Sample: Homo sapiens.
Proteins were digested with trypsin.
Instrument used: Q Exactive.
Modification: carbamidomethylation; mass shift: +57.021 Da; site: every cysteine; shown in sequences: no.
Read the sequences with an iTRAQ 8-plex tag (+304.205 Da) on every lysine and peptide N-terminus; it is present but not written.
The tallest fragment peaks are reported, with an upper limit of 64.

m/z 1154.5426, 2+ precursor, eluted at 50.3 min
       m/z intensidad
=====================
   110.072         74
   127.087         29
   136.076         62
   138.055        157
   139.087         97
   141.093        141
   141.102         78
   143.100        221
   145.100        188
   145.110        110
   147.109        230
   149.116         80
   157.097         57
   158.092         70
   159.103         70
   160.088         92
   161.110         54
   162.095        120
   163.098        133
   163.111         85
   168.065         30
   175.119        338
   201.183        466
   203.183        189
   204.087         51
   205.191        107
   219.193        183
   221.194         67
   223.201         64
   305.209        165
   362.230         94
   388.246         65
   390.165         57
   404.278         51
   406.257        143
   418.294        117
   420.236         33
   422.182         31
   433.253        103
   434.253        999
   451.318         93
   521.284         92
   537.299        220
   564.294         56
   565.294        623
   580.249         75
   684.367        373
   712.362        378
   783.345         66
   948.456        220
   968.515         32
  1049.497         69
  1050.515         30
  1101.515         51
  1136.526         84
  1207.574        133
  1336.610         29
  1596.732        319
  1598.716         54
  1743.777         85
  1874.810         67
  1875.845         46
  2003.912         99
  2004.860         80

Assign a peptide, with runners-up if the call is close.
EMFPYEASTPTGISASCR
Match probability: 0.99

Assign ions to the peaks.
136.076: Imm-Y | 158.092: y(1)-NH3 | 175.119: y(1) | 305.209: whole tag | 390.165: int. PYE | 406.257: a(1) | 422.182: y(3) | 434.253: b(1) | 537.299: a(2) | 565.294: b(2) | 580.249: y(5) | 684.367: a(3) | 712.362: b(3) | 948.456: y(9) | 1049.497: y(10) | 1101.515: b(6) | 1136.526: y(11) | 1207.574: y(12) | 1336.610: y(13) | 1596.732: y(15) | 1743.777: y(16) | 1874.810: y(17)

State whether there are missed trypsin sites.
Count: 0.

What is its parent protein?
Lamina-associated polypeptide 2, isoforms beta/gamma (TMPO, P42167), residues 347 to 364.

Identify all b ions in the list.
b1, b2, b3 and b6.